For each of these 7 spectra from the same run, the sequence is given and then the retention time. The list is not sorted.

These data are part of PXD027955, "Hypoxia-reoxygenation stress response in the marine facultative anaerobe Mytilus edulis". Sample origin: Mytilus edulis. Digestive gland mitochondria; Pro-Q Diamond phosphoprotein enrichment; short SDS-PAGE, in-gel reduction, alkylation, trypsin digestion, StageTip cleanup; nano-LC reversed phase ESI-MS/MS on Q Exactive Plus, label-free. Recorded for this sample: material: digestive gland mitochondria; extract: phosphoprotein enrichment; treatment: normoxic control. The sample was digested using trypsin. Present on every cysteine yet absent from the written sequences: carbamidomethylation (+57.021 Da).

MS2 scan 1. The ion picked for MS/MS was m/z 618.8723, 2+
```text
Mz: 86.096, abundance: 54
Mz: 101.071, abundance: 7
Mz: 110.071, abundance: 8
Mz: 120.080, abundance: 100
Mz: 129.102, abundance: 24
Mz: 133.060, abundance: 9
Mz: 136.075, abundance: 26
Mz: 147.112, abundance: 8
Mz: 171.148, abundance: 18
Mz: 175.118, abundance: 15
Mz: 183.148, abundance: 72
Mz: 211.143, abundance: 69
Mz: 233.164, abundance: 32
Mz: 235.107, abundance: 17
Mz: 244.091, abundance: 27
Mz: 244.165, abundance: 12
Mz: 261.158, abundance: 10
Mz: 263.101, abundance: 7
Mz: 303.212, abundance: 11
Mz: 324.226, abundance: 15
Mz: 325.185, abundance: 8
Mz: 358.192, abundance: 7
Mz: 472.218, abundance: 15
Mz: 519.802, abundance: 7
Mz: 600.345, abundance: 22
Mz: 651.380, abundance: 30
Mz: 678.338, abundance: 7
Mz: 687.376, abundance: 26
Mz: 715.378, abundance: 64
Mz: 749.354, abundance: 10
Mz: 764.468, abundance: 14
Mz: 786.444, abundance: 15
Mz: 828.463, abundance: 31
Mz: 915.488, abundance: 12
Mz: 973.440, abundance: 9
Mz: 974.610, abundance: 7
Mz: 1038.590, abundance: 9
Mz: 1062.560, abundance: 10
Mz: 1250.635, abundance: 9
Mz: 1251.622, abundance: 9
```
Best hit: VVPILPNLM[+15.9949]PK, probability 99%
Fragment ions:
```text
Mz: 86.096, abundance: 54, label: immonium L/I
Mz: 101.071, abundance: 7, label: ?
Mz: 110.071, abundance: 8, label: ?
Mz: 120.080, abundance: 100, label: ?
Mz: 129.102, abundance: 24, label: y1-H2O
Mz: 133.060, abundance: 9, label: ?
Mz: 136.075, abundance: 26, label: ?
Mz: 147.112, abundance: 8, label: y1
Mz: 171.148, abundance: 18, label: a2
Mz: 175.118, abundance: 15, label: ?
Mz: 183.148, abundance: 72, label: ?
Mz: 211.143, abundance: 69, label: ?
Mz: 233.164, abundance: 32, label: ?
Mz: 235.107, abundance: 17, label: ?
Mz: 244.091, abundance: 27, label: ?
Mz: 244.165, abundance: 12, label: y2
Mz: 261.158, abundance: 10, label: ?
Mz: 263.101, abundance: 7, label: ?
Mz: 303.212, abundance: 11, label: ?
Mz: 324.226, abundance: 15, label: internal-PIL
Mz: 325.185, abundance: 8, label: internal-LPN
Mz: 358.192, abundance: 7, label: y6(2+)
Mz: 472.218, abundance: 15, label: internal-PNLM[+15.9949]
Mz: 519.802, abundance: 7, label: y9(2+)
Mz: 600.345, abundance: 22, label: ?
Mz: 651.380, abundance: 30, label: y6-CH4SO
Mz: 678.338, abundance: 7, label: ?
Mz: 687.376, abundance: 26, label: ?
Mz: 715.378, abundance: 64, label: y6
Mz: 749.354, abundance: 10, label: ?
Mz: 764.468, abundance: 14, label: y7-CH4SO
Mz: 786.444, abundance: 15, label: ?
Mz: 828.463, abundance: 31, label: y7
Mz: 915.488, abundance: 12, label: ?
Mz: 973.440, abundance: 9, label: ?
Mz: 974.610, abundance: 7, label: ?
Mz: 1038.590, abundance: 9, label: y9
Mz: 1062.560, abundance: 10, label: ?
Mz: 1250.635, abundance: 9, label: ?
Mz: 1251.622, abundance: 9, label: ?
```
RT: 90.6 min

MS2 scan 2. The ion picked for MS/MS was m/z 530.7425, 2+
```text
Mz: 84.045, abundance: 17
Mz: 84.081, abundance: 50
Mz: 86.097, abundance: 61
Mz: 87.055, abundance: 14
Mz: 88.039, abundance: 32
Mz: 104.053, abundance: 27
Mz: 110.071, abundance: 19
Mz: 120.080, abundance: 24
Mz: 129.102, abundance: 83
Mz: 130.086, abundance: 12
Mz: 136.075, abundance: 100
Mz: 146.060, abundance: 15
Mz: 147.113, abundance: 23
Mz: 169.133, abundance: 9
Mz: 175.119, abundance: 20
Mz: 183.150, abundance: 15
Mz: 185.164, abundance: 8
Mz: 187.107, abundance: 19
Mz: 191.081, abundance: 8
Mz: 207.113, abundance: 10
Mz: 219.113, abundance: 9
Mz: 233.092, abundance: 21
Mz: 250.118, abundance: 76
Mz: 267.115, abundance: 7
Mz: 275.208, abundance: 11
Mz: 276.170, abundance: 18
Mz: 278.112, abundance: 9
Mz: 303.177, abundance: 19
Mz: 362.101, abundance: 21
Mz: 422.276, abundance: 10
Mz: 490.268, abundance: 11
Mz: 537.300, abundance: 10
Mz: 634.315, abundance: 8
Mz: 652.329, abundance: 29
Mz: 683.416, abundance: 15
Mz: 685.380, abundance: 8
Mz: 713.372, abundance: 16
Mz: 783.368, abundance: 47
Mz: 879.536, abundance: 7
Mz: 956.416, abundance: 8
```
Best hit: NYMDDFKK, probability 99%
Fragment ions:
```text
Mz: 84.045, abundance: 17, label: ?
Mz: 84.081, abundance: 50, label: immonium K-NH3
Mz: 86.097, abundance: 61, label: ?
Mz: 87.055, abundance: 14, label: a1
Mz: 88.039, abundance: 32, label: immonium D
Mz: 104.053, abundance: 27, label: immonium M
Mz: 110.071, abundance: 19, label: ?
Mz: 120.080, abundance: 24, label: immonium F
Mz: 129.102, abundance: 83, label: y1-H2O
Mz: 130.086, abundance: 12, label: y1-NH3
Mz: 136.075, abundance: 100, label: immonium Y
Mz: 146.060, abundance: 15, label: ?
Mz: 147.113, abundance: 23, label: y1
Mz: 169.133, abundance: 9, label: ?
Mz: 175.119, abundance: 20, label: ?
Mz: 183.150, abundance: 15, label: ?
Mz: 185.164, abundance: 8, label: ?
Mz: 187.107, abundance: 19, label: ?
Mz: 191.081, abundance: 8, label: ?
Mz: 207.113, abundance: 10, label: ?
Mz: 219.113, abundance: 9, label: ?
Mz: 233.092, abundance: 21, label: ?
Mz: 250.118, abundance: 76, label: a2
Mz: 267.115, abundance: 7, label: ?
Mz: 275.208, abundance: 11, label: y2
Mz: 276.170, abundance: 18, label: internal-FK
Mz: 278.112, abundance: 9, label: b2
Mz: 303.177, abundance: 19, label: ?
Mz: 362.101, abundance: 21, label: internal-MDD
Mz: 422.276, abundance: 10, label: y3
Mz: 490.268, abundance: 11, label: ?
Mz: 537.300, abundance: 10, label: y4
Mz: 634.315, abundance: 8, label: y5-H2O
Mz: 652.329, abundance: 29, label: y5
Mz: 683.416, abundance: 15, label: ?
Mz: 685.380, abundance: 8, label: ?
Mz: 713.372, abundance: 16, label: ?
Mz: 783.368, abundance: 47, label: y6
Mz: 879.536, abundance: 7, label: ?
Mz: 956.416, abundance: 8, label: ?
```
RT: 56.2 min

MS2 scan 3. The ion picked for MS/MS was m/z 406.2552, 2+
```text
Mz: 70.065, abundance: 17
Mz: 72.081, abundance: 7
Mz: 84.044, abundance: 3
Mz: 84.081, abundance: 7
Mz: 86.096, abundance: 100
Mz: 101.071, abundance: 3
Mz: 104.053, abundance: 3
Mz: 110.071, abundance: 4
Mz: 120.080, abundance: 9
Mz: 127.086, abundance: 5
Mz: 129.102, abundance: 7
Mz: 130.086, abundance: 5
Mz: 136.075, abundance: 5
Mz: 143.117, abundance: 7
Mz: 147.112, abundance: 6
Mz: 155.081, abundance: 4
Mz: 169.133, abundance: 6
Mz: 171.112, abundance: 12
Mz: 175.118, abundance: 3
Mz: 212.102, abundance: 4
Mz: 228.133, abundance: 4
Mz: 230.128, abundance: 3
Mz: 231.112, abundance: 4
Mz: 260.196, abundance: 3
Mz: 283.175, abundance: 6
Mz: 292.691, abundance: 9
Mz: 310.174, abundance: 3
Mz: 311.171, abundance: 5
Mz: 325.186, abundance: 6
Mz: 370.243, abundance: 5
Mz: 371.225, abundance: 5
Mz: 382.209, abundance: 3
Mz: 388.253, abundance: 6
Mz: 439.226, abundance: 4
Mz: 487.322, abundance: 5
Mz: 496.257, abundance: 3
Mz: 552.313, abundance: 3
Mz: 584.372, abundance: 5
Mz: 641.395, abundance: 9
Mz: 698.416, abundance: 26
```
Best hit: LGGPVQLK, probability 99%
Fragment ions:
```text
Mz: 70.065, abundance: 17, label: immonium P
Mz: 72.081, abundance: 7, label: immonium V
Mz: 84.044, abundance: 3, label: immonium Q-NH3
Mz: 84.081, abundance: 7, label: immonium K-NH3
Mz: 86.096, abundance: 100, label: immonium L/I
Mz: 101.071, abundance: 3, label: immonium Q
Mz: 104.053, abundance: 3, label: ?
Mz: 110.071, abundance: 4, label: ?
Mz: 120.080, abundance: 9, label: ?
Mz: 127.086, abundance: 5, label: internal-GP-CO
Mz: 129.102, abundance: 7, label: y1-H2O
Mz: 130.086, abundance: 5, label: y1-NH3
Mz: 136.075, abundance: 5, label: ?
Mz: 143.117, abundance: 7, label: a2
Mz: 147.112, abundance: 6, label: y1
Mz: 155.081, abundance: 4, label: internal-GP
Mz: 169.133, abundance: 6, label: ?
Mz: 171.112, abundance: 12, label: b2
Mz: 175.118, abundance: 3, label: ?
Mz: 212.102, abundance: 4, label: internal-GGP
Mz: 228.133, abundance: 4, label: b3
Mz: 230.128, abundance: 3, label: ?
Mz: 231.112, abundance: 4, label: ?
Mz: 260.196, abundance: 3, label: y2
Mz: 283.175, abundance: 6, label: ?
Mz: 292.691, abundance: 9, label: y5(2+)
Mz: 310.174, abundance: 3, label: ?
Mz: 311.171, abundance: 5, label: internal-GGPV
Mz: 325.186, abundance: 6, label: b4
Mz: 370.243, abundance: 5, label: y3-H2O
Mz: 371.225, abundance: 5, label: y3-NH3
Mz: 382.209, abundance: 3, label: internal-GPVQ
Mz: 388.253, abundance: 6, label: y3
Mz: 439.226, abundance: 4, label: ?
Mz: 487.322, abundance: 5, label: y4
Mz: 496.257, abundance: 3, label: ?
Mz: 552.313, abundance: 3, label: b6
Mz: 584.372, abundance: 5, label: y5
Mz: 641.395, abundance: 9, label: y6
Mz: 698.416, abundance: 26, label: y7
```
RT: 44.5 min

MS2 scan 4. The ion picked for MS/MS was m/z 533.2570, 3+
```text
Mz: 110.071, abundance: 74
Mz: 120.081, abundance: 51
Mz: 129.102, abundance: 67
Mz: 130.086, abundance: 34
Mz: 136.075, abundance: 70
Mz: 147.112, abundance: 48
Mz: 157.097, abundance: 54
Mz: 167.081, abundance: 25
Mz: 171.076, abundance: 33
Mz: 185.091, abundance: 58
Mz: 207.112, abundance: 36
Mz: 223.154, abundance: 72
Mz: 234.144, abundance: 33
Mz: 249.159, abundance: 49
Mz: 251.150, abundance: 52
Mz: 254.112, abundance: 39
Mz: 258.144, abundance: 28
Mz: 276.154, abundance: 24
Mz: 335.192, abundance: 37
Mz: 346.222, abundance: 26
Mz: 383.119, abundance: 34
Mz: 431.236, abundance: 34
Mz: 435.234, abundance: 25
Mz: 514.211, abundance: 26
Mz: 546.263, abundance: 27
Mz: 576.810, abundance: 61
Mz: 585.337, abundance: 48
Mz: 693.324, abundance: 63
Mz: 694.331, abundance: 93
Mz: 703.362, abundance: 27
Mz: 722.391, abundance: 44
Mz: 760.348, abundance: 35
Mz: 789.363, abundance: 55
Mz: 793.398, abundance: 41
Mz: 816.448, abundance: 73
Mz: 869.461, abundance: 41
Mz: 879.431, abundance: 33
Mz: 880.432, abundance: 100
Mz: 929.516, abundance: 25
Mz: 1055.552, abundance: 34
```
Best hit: ESDNPSVFHHLTSK, probability 99%
Fragment ions:
```text
Mz: 110.071, abundance: 74, label: immonium H
Mz: 120.081, abundance: 51, label: immonium F
Mz: 129.102, abundance: 67, label: y1-H2O
Mz: 130.086, abundance: 34, label: y1-NH3
Mz: 136.075, abundance: 70, label: ?
Mz: 147.112, abundance: 48, label: y1
Mz: 157.097, abundance: 54, label: ?
Mz: 167.081, abundance: 25, label: ?
Mz: 171.076, abundance: 33, label: ?
Mz: 185.091, abundance: 58, label: ?
Mz: 207.112, abundance: 36, label: ?
Mz: 223.154, abundance: 72, label: ?
Mz: 234.144, abundance: 33, label: y2
Mz: 249.159, abundance: 49, label: ?
Mz: 251.150, abundance: 52, label: ?
Mz: 254.112, abundance: 39, label: ?
Mz: 258.144, abundance: 28, label: ?
Mz: 276.154, abundance: 24, label: ?
Mz: 335.192, abundance: 37, label: y3
Mz: 346.222, abundance: 26, label: ?
Mz: 383.119, abundance: 34, label: ?
Mz: 431.236, abundance: 34, label: ?
Mz: 435.234, abundance: 25, label: y7(2+)
Mz: 514.211, abundance: 26, label: ?
Mz: 546.263, abundance: 27, label: ?
Mz: 576.810, abundance: 61, label: y10(2+)
Mz: 585.337, abundance: 48, label: y5
Mz: 693.324, abundance: 63, label: ?
Mz: 694.331, abundance: 93, label: ?
Mz: 703.362, abundance: 27, label: ?
Mz: 722.391, abundance: 44, label: y6
Mz: 760.348, abundance: 35, label: ?
Mz: 789.363, abundance: 55, label: ?
Mz: 793.398, abundance: 41, label: ?
Mz: 816.448, abundance: 73, label: ?
Mz: 869.461, abundance: 41, label: y7
Mz: 879.431, abundance: 33, label: ?
Mz: 880.432, abundance: 100, label: ?
Mz: 929.516, abundance: 25, label: ?
Mz: 1055.552, abundance: 34, label: y9
```
RT: 45.7 min

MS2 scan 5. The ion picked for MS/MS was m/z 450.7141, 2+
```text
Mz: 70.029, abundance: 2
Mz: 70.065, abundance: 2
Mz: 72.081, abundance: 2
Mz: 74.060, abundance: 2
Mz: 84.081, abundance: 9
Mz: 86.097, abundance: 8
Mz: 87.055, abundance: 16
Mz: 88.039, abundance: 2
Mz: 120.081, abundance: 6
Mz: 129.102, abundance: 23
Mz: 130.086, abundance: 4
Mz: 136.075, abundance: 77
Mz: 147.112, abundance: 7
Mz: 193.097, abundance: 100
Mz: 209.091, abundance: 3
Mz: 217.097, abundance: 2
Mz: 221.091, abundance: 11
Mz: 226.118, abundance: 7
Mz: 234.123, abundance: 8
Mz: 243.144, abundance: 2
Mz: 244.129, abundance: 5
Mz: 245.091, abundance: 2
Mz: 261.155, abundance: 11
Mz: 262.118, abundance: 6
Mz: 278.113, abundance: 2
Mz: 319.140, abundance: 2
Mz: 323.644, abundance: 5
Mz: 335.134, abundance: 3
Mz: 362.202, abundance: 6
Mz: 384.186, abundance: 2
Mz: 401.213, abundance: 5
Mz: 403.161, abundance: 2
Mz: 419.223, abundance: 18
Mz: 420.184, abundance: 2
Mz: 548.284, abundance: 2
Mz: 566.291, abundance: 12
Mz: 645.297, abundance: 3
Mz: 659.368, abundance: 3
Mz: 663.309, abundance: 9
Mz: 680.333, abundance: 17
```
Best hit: GYNFGTNK, probability 99%
Fragment ions:
```text
Mz: 70.029, abundance: 2, label: ?
Mz: 70.065, abundance: 2, label: ?
Mz: 72.081, abundance: 2, label: ?
Mz: 74.060, abundance: 2, label: immonium T
Mz: 84.081, abundance: 9, label: immonium K-NH3
Mz: 86.097, abundance: 8, label: ?
Mz: 87.055, abundance: 16, label: immonium N
Mz: 88.039, abundance: 2, label: ?
Mz: 120.081, abundance: 6, label: immonium F
Mz: 129.102, abundance: 23, label: y1-H2O
Mz: 130.086, abundance: 4, label: y1-NH3
Mz: 136.075, abundance: 77, label: immonium Y
Mz: 147.112, abundance: 7, label: y1
Mz: 193.097, abundance: 100, label: a2
Mz: 209.091, abundance: 3, label: ?
Mz: 217.097, abundance: 2, label: ?
Mz: 221.091, abundance: 11, label: b2
Mz: 226.118, abundance: 7, label: ?
Mz: 234.123, abundance: 8, label: internal-NF-CO
Mz: 243.144, abundance: 2, label: y2-H2O
Mz: 244.129, abundance: 5, label: y2-NH3
Mz: 245.091, abundance: 2, label: ?
Mz: 261.155, abundance: 11, label: y2
Mz: 262.118, abundance: 6, label: internal-NF
Mz: 278.113, abundance: 2, label: internal-YN
Mz: 319.140, abundance: 2, label: internal-NFG
Mz: 323.644, abundance: 5, label: ?
Mz: 335.134, abundance: 3, label: b3
Mz: 362.202, abundance: 6, label: y3
Mz: 384.186, abundance: 2, label: ?
Mz: 401.213, abundance: 5, label: y4-H2O
Mz: 403.161, abundance: 2, label: ?
Mz: 419.223, abundance: 18, label: y4
Mz: 420.184, abundance: 2, label: internal-NFGT
Mz: 548.284, abundance: 2, label: y5-H2O
Mz: 566.291, abundance: 12, label: y5
Mz: 645.297, abundance: 3, label: ?
Mz: 659.368, abundance: 3, label: ?
Mz: 663.309, abundance: 9, label: y6-NH3
Mz: 680.333, abundance: 17, label: y6
```
RT: 33.3 min

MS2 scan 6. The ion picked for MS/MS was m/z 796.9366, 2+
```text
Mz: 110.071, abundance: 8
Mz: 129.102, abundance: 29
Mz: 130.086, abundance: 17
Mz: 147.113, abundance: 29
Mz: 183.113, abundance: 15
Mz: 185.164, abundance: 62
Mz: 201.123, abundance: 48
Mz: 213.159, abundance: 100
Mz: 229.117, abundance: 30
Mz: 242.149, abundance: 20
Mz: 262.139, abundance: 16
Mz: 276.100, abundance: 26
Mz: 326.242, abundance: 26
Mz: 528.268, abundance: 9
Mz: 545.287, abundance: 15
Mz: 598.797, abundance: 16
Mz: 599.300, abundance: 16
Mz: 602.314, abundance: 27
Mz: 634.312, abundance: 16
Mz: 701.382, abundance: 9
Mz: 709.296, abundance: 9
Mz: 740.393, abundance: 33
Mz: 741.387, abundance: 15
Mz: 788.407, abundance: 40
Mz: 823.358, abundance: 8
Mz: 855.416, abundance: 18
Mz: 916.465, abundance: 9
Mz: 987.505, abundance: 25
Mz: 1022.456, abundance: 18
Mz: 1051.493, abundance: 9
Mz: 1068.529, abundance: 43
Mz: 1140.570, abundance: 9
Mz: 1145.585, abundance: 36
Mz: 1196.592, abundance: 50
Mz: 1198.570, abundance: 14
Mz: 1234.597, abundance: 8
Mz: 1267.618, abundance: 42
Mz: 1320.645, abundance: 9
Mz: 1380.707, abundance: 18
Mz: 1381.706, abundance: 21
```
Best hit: IVLAGAGGVDHDELVK, probability 99%
Fragment ions:
```text
Mz: 110.071, abundance: 8, label: immonium H
Mz: 129.102, abundance: 29, label: y1-H2O
Mz: 130.086, abundance: 17, label: y1-NH3
Mz: 147.113, abundance: 29, label: y1
Mz: 183.113, abundance: 15, label: ?
Mz: 185.164, abundance: 62, label: a2
Mz: 201.123, abundance: 48, label: ?
Mz: 213.159, abundance: 100, label: b2
Mz: 229.117, abundance: 30, label: ?
Mz: 242.149, abundance: 20, label: internal-LAG
Mz: 262.139, abundance: 16, label: ?
Mz: 276.100, abundance: 26, label: ?
Mz: 326.242, abundance: 26, label: b3
Mz: 528.268, abundance: 9, label: ?
Mz: 545.287, abundance: 15, label: ?
Mz: 598.797, abundance: 16, label: y12(2+)
Mz: 599.300, abundance: 16, label: y12(2+) iso1
Mz: 602.314, abundance: 27, label: ?
Mz: 634.312, abundance: 16, label: y13(2+)
Mz: 701.382, abundance: 9, label: ?
Mz: 709.296, abundance: 9, label: ?
Mz: 740.393, abundance: 33, label: y6
Mz: 741.387, abundance: 15, label: ?
Mz: 788.407, abundance: 40, label: ?
Mz: 823.358, abundance: 8, label: ?
Mz: 855.416, abundance: 18, label: y7
Mz: 916.465, abundance: 9, label: ?
Mz: 987.505, abundance: 25, label: ?
Mz: 1022.456, abundance: 18, label: ?
Mz: 1051.493, abundance: 9, label: y10-NH3
Mz: 1068.529, abundance: 43, label: y10
Mz: 1140.570, abundance: 9, label: ?
Mz: 1145.585, abundance: 36, label: ?
Mz: 1196.592, abundance: 50, label: y12
Mz: 1198.570, abundance: 14, label: ?
Mz: 1234.597, abundance: 8, label: b13
Mz: 1267.618, abundance: 42, label: y13
Mz: 1320.645, abundance: 9, label: ?
Mz: 1380.707, abundance: 18, label: y14
Mz: 1381.706, abundance: 21, label: y14 iso1
```
RT: 69.8 min

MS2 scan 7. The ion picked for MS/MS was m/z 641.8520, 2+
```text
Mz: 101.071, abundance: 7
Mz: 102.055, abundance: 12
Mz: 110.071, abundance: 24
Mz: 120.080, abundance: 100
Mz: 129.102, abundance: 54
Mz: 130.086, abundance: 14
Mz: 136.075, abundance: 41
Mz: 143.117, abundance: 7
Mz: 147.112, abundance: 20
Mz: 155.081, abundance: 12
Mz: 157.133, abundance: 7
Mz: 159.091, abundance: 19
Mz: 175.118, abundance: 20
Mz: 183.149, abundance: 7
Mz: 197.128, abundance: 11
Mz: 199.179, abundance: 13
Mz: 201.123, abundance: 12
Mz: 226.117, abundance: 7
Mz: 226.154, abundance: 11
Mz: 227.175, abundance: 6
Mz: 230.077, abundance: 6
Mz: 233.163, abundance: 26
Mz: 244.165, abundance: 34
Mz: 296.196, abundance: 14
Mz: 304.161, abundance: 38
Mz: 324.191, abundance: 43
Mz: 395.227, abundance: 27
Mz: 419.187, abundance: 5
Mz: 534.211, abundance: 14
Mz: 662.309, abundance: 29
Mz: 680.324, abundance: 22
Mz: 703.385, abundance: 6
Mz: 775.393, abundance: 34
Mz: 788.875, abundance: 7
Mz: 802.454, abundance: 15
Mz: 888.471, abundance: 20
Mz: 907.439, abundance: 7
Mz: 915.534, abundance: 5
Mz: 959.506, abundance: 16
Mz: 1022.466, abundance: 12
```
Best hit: [-17.0265]-QLVALLKDDER, probability 99%
Fragment ions:
```text
Mz: 101.071, abundance: 7, label: immonium Q
Mz: 102.055, abundance: 12, label: immonium E
Mz: 110.071, abundance: 24, label: ?
Mz: 120.080, abundance: 100, label: ?
Mz: 129.102, abundance: 54, label: ?
Mz: 130.086, abundance: 14, label: ?
Mz: 136.075, abundance: 41, label: ?
Mz: 143.117, abundance: 7, label: ?
Mz: 147.112, abundance: 20, label: ?
Mz: 155.081, abundance: 12, label: ?
Mz: 157.133, abundance: 7, label: ?
Mz: 159.091, abundance: 19, label: ?
Mz: 175.118, abundance: 20, label: y1
Mz: 183.149, abundance: 7, label: ?
Mz: 197.128, abundance: 11, label: a2
Mz: 199.179, abundance: 13, label: ?
Mz: 201.123, abundance: 12, label: ?
Mz: 226.117, abundance: 7, label: ?
Mz: 226.154, abundance: 11, label: ?
Mz: 227.175, abundance: 6, label: ?
Mz: 230.077, abundance: 6, label: ?
Mz: 233.163, abundance: 26, label: ?
Mz: 244.165, abundance: 34, label: ?
Mz: 296.196, abundance: 14, label: a3
Mz: 304.161, abundance: 38, label: y2
Mz: 324.191, abundance: 43, label: b3
Mz: 395.227, abundance: 27, label: b4
Mz: 419.187, abundance: 5, label: y3
Mz: 534.211, abundance: 14, label: y4
Mz: 662.309, abundance: 29, label: y5
Mz: 680.324, abundance: 22, label: ?
Mz: 703.385, abundance: 6, label: ?
Mz: 775.393, abundance: 34, label: y6
Mz: 788.875, abundance: 7, label: ?
Mz: 802.454, abundance: 15, label: ?
Mz: 888.471, abundance: 20, label: y7
Mz: 907.439, abundance: 7, label: ?
Mz: 915.534, abundance: 5, label: ?
Mz: 959.506, abundance: 16, label: y8
Mz: 1022.466, abundance: 12, label: ?
```
RT: 107.6 min